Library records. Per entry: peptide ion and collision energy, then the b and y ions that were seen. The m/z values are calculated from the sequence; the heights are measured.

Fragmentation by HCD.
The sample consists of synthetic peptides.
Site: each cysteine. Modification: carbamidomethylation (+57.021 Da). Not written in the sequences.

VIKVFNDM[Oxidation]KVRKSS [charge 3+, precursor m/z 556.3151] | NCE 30
m/z=727.893; RelativeIntensity=999; label=y12^2
m/z=663.845; RelativeIntensity=440; label=y11^2
m/z=614.311; RelativeIntensity=250; label=y10^2
m/z=426.242; RelativeIntensity=150; label=y7^2
m/z=213.160; RelativeIntensity=130; label=b2
m/z=784.435; RelativeIntensity=100; label=y13^2
m/z=440.323; RelativeIntensity=40; label=b4
m/z=576.346; RelativeIntensity=40; label=y5
m/z=477.278; RelativeIntensity=30; label=y4
m/z=540.777; RelativeIntensity=30; label=y9^2
m/z=816.461; RelativeIntensity=30; label=b7
m/z=106.050; RelativeIntensity=20; label=y1
m/z=341.255; RelativeIntensity=20; label=b3
m/z=704.441; RelativeIntensity=20; label=y6
m/z=851.477; RelativeIntensity=20; label=y7
m/z=193.082; RelativeIntensity=10; label=y2
m/z=483.755; RelativeIntensity=10; label=y8^2
m/z=1080.547; RelativeIntensity=10; label=y9

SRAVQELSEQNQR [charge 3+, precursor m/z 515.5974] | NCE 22
m/z=761.354; RelativeIntensity=999; label=y6
m/z=671.347; RelativeIntensity=749; label=b6
m/z=545.279; RelativeIntensity=350; label=y4
m/z=392.719; RelativeIntensity=340; label=b7^2
m/z=674.322; RelativeIntensity=340; label=y5
m/z=784.431; RelativeIntensity=270; label=b7
m/z=336.177; RelativeIntensity=250; label=b6^2
m/z=381.180; RelativeIntensity=210; label=y6^2
m/z=417.220; RelativeIntensity=190; label=y3
m/z=436.235; RelativeIntensity=180; label=b8^2
m/z=542.305; RelativeIntensity=130; label=b5
m/z=414.246; RelativeIntensity=100; label=b4
m/z=437.723; RelativeIntensity=100; label=y7^2
m/z=871.463; RelativeIntensity=80; label=b8
m/z=874.438; RelativeIntensity=80; label=y7
m/z=271.656; RelativeIntensity=70; label=b5^2
m/z=337.664; RelativeIntensity=60; label=y5^2
m/z=303.178; RelativeIntensity=50; label=y2
m/z=175.119; RelativeIntensity=40; label=y1
m/z=273.143; RelativeIntensity=40; label=y4^2
m/z=500.757; RelativeIntensity=40; label=b9^2
m/z=1000.506; RelativeIntensity=40; label=b9
m/z=1003.480; RelativeIntensity=40; label=y8
m/z=564.786; RelativeIntensity=30; label=b10^2
m/z=502.244; RelativeIntensity=20; label=y8^2
m/z=621.807; RelativeIntensity=20; label=b11^2
m/z=685.837; RelativeIntensity=20; label=b12^2
m/z=244.140; RelativeIntensity=10; label=b2
m/z=566.273; RelativeIntensity=10; label=y9^2

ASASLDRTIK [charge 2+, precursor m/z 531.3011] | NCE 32
m/z=832.489; RelativeIntensity=999; label=y7
m/z=903.526; RelativeIntensity=709; label=y8
m/z=452.267; RelativeIntensity=619; label=y8^2
m/z=495.783; RelativeIntensity=559; label=y9^2
m/z=745.457; RelativeIntensity=420; label=y6
m/z=159.076; RelativeIntensity=400; label=b2
m/z=147.113; RelativeIntensity=380; label=y1
m/z=632.373; RelativeIntensity=360; label=y5
m/z=517.346; RelativeIntensity=310; label=y4
m/z=915.489; RelativeIntensity=270; label=b9
m/z=416.748; RelativeIntensity=260; label=y7^2
m/z=802.405; RelativeIntensity=230; label=b8
m/z=990.558; RelativeIntensity=170; label=y9
m/z=317.146; RelativeIntensity=70; label=b4
m/z=260.197; RelativeIntensity=60; label=y2
m/z=373.232; RelativeIntensity=60; label=y6^2
m/z=401.706; RelativeIntensity=40; label=b8^2
m/z=701.358; RelativeIntensity=40; label=b7

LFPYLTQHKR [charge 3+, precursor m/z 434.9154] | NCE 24
m/z=521.793; RelativeIntensity=999; label=y8^2
m/z=261.160; RelativeIntensity=90; label=b2
m/z=473.267; RelativeIntensity=90; label=y7^2
m/z=782.463; RelativeIntensity=70; label=y6
m/z=391.735; RelativeIntensity=50; label=y6^2
m/z=669.379; RelativeIntensity=50; label=y5
m/z=595.327; RelativeIntensity=40; label=y9^2
m/z=175.119; RelativeIntensity=20; label=y1
m/z=440.273; RelativeIntensity=20; label=y3
m/z=945.526; RelativeIntensity=20; label=y7
m/z=568.331; RelativeIntensity=10; label=y4

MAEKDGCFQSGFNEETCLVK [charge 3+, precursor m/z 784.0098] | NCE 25
m/z=992.472; RelativeIntensity=999; label=y8
m/z=1283.594; RelativeIntensity=823; label=y11
m/z=1196.562; RelativeIntensity=646; label=y10
m/z=534.218; RelativeIntensity=588; label=b9^2
m/z=749.386; RelativeIntensity=588; label=y6
m/z=878.429; RelativeIntensity=588; label=y7
m/z=147.113; RelativeIntensity=353; label=y1
m/z=203.085; RelativeIntensity=353; label=b2
m/z=577.734; RelativeIntensity=353; label=b10^2
m/z=620.344; RelativeIntensity=353; label=y5
m/z=1139.540; RelativeIntensity=353; label=y9
m/z=792.302; RelativeIntensity=294; label=b7
m/z=939.370; RelativeIntensity=294; label=b8
m/z=1074.472; RelativeIntensity=294; label=y18^2
m/z=1109.991; RelativeIntensity=294; label=y19^2
m/z=332.127; RelativeIntensity=235; label=b3
m/z=519.296; RelativeIntensity=235; label=y4
m/z=642.300; RelativeIntensity=235; label=y11^2
m/z=1358.550; RelativeIntensity=235; label=b12
m/z=496.740; RelativeIntensity=176; label=y8^2
m/z=570.274; RelativeIntensity=176; label=y9^2
m/z=606.245; RelativeIntensity=176; label=b11^2
m/z=1067.428; RelativeIntensity=176; label=b9
m/z=1211.482; RelativeIntensity=176; label=b11
m/z=246.181; RelativeIntensity=118; label=y2
m/z=359.265; RelativeIntensity=118; label=y3
m/z=470.189; RelativeIntensity=118; label=b8^2
m/z=736.800; RelativeIntensity=118; label=b13^2
m/z=801.322; RelativeIntensity=118; label=b14^2
m/z=916.367; RelativeIntensity=118; label=b16^2
m/z=1154.460; RelativeIntensity=118; label=b10
m/z=575.249; RelativeIntensity=59; label=b5
m/z=679.779; RelativeIntensity=59; label=b12^2
m/z=1009.951; RelativeIntensity=59; label=y17^2
m/z=1102.458; RelativeIntensity=59; label=b19^2

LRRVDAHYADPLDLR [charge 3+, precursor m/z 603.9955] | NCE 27
m/z=599.310; RelativeIntensity=999; label=b10^2
m/z=761.892; RelativeIntensity=899; label=b13^2
m/z=288.203; RelativeIntensity=759; label=y2
m/z=613.367; RelativeIntensity=330; label=y5
m/z=320.698; RelativeIntensity=230; label=b5^2
m/z=175.119; RelativeIntensity=70; label=y1
m/z=1170.590; RelativeIntensity=50; label=y10
m/z=506.278; RelativeIntensity=40; label=b8^2
m/z=541.796; RelativeIntensity=40; label=b9^2
m/z=640.389; RelativeIntensity=40; label=b5
m/z=424.746; RelativeIntensity=30; label=b7^2
m/z=585.799; RelativeIntensity=30; label=y10^2
m/z=799.431; RelativeIntensity=30; label=y7
m/z=962.494; RelativeIntensity=30; label=y8
m/z=356.217; RelativeIntensity=20; label=b6^2
m/z=818.434; RelativeIntensity=20; label=b14^2
m/z=704.378; RelativeIntensity=10; label=b12^2
m/z=728.394; RelativeIntensity=10; label=y6

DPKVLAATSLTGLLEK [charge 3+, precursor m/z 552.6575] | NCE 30
m/z=660.393; RelativeIntensity=999; label=y6
m/z=559.345; RelativeIntensity=500; label=y5
m/z=773.477; RelativeIntensity=330; label=y7
m/z=860.509; RelativeIntensity=320; label=y8
m/z=695.409; RelativeIntensity=300; label=b7
m/z=624.372; RelativeIntensity=240; label=b6
m/z=389.239; RelativeIntensity=120; label=y3
m/z=553.334; RelativeIntensity=120; label=b5
m/z=147.113; RelativeIntensity=110; label=y1
m/z=883.488; RelativeIntensity=110; label=b9
m/z=276.155; RelativeIntensity=100; label=y2
m/z=330.700; RelativeIntensity=70; label=y6^2
m/z=552.319; RelativeIntensity=70; label=y11^2
m/z=961.556; RelativeIntensity=70; label=y9
m/z=796.456; RelativeIntensity=60; label=b8
m/z=348.208; RelativeIntensity=40; label=b7^2
m/z=341.182; RelativeIntensity=30; label=b3
m/z=440.250; RelativeIntensity=30; label=b4
m/z=312.689; RelativeIntensity=20; label=b6^2
m/z=387.242; RelativeIntensity=20; label=y7^2
m/z=398.732; RelativeIntensity=20; label=b8^2
m/z=442.248; RelativeIntensity=20; label=b9^2
m/z=481.282; RelativeIntensity=20; label=y9^2

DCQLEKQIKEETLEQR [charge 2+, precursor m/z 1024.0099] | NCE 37
m/z=404.123; RelativeIntensity=999; label=b3
m/z=276.065; RelativeIntensity=929; label=b2
m/z=303.178; RelativeIntensity=669; label=y2
m/z=1032.532; RelativeIntensity=659; label=y8
m/z=1145.616; RelativeIntensity=619; label=y9
m/z=175.119; RelativeIntensity=519; label=y1
m/z=1273.675; RelativeIntensity=430; label=y10
m/z=775.394; RelativeIntensity=390; label=y6
m/z=646.352; RelativeIntensity=370; label=y5
m/z=904.437; RelativeIntensity=370; label=y7
m/z=517.208; RelativeIntensity=330; label=b4
m/z=1015.488; RelativeIntensity=260; label=b8
m/z=701.388; RelativeIntensity=180; label=y11^2
m/z=1401.770; RelativeIntensity=160; label=y11
m/z=1530.812; RelativeIntensity=160; label=y12
m/z=902.404; RelativeIntensity=140; label=b7
m/z=432.220; RelativeIntensity=130; label=y3
m/z=545.304; RelativeIntensity=120; label=y4
m/z=822.452; RelativeIntensity=90; label=y13^2